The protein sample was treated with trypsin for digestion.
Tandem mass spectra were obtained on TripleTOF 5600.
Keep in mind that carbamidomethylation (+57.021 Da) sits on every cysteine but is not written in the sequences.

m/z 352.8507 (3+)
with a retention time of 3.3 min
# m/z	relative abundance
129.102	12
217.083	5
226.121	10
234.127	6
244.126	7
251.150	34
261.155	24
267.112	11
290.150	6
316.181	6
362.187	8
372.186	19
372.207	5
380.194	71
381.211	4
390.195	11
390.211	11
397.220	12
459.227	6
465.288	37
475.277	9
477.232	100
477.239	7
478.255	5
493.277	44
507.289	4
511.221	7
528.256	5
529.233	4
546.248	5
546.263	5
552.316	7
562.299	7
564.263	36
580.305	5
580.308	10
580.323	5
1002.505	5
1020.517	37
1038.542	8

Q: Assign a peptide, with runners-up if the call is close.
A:
1. LHEISSENK (prob. 99%)

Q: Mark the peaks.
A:
| m/z | ion |
|---|---|
| 129.102 | y1-H2O |
| 217.083 | internal-SE |
| 244.126 | y2-NH3 |
| 251.150 | b2 |
| 261.155 | y2 |
| 362.187 | b3-H2O |
| 372.186 | y3-H2O |
| 380.194 | b3 |
| 390.195 | y3 |
| 459.227 | y4-H2O |
| 477.232 | y4 |
| 493.277 | b4 |
| 546.248 | y5-H2O |
| 552.316 | a5 |
| 562.299 | b5-H2O |
| 564.263 | y5 |
| 580.308 | b5 |

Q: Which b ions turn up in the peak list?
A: b2, b3, b4 and b5.